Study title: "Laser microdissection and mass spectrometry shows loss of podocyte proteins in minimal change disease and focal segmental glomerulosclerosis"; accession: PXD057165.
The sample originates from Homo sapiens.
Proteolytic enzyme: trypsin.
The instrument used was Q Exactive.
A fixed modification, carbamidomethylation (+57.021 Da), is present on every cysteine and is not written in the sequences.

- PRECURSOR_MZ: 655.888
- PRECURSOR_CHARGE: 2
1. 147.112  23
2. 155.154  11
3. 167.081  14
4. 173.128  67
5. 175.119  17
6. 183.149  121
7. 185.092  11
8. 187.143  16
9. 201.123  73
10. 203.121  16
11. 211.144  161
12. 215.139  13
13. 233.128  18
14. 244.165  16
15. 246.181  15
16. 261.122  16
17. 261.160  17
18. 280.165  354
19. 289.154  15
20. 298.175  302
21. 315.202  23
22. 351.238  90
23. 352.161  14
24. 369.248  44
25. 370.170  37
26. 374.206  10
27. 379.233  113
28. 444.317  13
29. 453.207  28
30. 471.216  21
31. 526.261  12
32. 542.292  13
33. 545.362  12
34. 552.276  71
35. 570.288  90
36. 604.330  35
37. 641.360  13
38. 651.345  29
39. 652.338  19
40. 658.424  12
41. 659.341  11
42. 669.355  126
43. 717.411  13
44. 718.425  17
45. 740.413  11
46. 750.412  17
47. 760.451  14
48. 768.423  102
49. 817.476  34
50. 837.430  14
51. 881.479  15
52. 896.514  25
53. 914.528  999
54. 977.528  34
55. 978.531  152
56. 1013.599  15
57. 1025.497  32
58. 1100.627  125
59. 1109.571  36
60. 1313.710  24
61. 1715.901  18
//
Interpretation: (+26.02)-LASVPGSQTVVVK
Probability: 85%
Close rivals: another sequence or form [15%]
Modifications: an acetaldehyde adduct on the N-terminus
Theoretical neutral mass: 1309.7606 Da
Bonds covered: 9 of 12
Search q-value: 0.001
Source protein: Podocalyxin (PODXL, O00592)
Measured neutral mass: 1309.761 Da
What each peak is: y1 = 147.112, internal TV-CO = 173.128, a2 = 183.149, internal TV = 201.123, b2 = 211.144, y2 = 246.181, b3-H2O = 280.165, b3 = 298.175, internal PGSQ = 370.170, b4-H2O = 379.233, y4 = 444.317, internal PGSQT = 471.216, y5 = 545.362, internal PGSQTV = 570.288, y7 = 760.451, y8 = 817.476, y9-H2O = 896.514, y9 = 914.528, y10 = 1013.599, y11 = 1100.627